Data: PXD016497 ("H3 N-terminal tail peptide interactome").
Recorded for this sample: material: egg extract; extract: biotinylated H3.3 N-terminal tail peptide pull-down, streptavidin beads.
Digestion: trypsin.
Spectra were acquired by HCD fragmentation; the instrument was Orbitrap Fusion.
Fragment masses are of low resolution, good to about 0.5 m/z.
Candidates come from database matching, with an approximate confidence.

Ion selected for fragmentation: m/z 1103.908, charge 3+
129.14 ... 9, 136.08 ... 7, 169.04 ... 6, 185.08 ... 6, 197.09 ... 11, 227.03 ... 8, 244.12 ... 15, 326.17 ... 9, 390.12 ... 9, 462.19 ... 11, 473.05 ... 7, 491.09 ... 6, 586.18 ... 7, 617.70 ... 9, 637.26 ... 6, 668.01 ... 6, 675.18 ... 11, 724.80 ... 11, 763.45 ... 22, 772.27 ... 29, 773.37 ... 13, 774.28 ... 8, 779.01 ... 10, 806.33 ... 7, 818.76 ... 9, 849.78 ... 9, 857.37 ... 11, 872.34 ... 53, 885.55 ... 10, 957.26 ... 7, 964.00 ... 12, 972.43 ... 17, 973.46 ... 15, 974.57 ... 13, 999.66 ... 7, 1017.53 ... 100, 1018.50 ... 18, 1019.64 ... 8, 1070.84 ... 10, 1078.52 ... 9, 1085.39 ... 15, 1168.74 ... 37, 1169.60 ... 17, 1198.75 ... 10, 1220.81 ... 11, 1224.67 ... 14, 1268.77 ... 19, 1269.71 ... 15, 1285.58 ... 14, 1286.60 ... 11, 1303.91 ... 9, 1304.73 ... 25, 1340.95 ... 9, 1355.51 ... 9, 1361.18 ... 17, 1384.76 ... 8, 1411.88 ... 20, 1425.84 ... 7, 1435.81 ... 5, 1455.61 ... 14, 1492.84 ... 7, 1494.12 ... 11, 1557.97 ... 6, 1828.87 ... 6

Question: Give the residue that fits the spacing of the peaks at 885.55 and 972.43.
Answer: Taking the difference yields 86.88, in agreement with serine (S), residue mass 87.03.

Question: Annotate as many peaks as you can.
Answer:
ion	m/z
immonium Y	136.08
a(2)	169.04
b(2)	197.09
b(3)	326.17
y(4)	462.19
y(6)	675.18
y(7)	772.27
y(7) isotope	773.37
y(16)-H2O²⁺	857.37
y(8)	885.55
y(9)	972.43
y(30)³⁺	1070.84
y(10)	1085.39
y(22)²⁺	1168.74
y(24)²⁺	1268.77
y(12)	1285.58
y(12) isotope	1286.60
y(25)²⁺	1303.91
y(26)²⁺	1361.18
y(13)	1384.76
y(28)²⁺	1492.84
y(17)	1828.87

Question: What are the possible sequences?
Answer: VPEYTIAAEPSEGHPSFLVAEISLPNVTSVR
Confidence: secure, 99%

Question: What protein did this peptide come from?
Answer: PIH1 domain-containing protein 1 (pih1d1, Q7ZWY2), residues 212 to 242; the same sequence is also encoded elsewhere (other genes: 1).

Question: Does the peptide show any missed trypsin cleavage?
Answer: There are none.

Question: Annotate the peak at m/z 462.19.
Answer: m/z 462.19 is labelled y(4), which refers to the last 4 residues (TSVR), charge 1+.

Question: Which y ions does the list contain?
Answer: y4, y6, y7, y8, y9, y10, y12, y13, y17, y22, y24, y25, y26, y28 and y30.